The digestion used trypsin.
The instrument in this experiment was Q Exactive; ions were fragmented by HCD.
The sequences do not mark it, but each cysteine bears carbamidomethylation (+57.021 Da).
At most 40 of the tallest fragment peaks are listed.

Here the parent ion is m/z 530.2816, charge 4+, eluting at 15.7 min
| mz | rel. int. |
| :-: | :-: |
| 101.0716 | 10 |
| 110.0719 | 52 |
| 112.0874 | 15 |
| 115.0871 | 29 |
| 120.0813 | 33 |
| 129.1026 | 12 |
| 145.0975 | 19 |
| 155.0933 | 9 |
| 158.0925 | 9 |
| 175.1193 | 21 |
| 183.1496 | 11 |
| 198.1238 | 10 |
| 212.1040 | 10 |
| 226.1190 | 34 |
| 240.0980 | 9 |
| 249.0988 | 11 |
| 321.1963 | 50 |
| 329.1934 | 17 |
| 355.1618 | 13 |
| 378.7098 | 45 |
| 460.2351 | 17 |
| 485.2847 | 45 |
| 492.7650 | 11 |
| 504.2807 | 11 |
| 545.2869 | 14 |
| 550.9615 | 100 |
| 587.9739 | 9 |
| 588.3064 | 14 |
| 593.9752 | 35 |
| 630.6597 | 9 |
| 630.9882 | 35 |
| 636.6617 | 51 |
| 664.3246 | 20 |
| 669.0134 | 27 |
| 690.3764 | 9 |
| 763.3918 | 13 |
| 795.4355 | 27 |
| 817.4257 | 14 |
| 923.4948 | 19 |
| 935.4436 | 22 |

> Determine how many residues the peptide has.
The peptide is 19 residues long.

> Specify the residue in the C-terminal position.
That is arginine (R).

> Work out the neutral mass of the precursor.
2117.097 Da, which is the difference m/z − 1.00728 multiplied by 4.

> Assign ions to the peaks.
y1+ +R = 175.1193, y5+ = 485.2847, y6++ +R = 321.1963, y7++ +D = 378.7098, y9++ +VE = 492.7650, y15+++ = 550.9615, y16+++ +E = 593.9752, y17+++ +Q = 636.6617, y18+++ +P = 669.0134, b14++ = 817.4257, b14+++ = 545.2869, y1-NH3+ = 158.0925, a2+ = 183.1496, PQ-CO internal = 198.1238, PQ internal = 226.1190, PQE internal = 355.1618, Q immonium = 101.0716, R-NH3 immonium = 112.0874

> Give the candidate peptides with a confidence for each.
LPQEPGREQVVEDRPVGGR (prob. 0.99)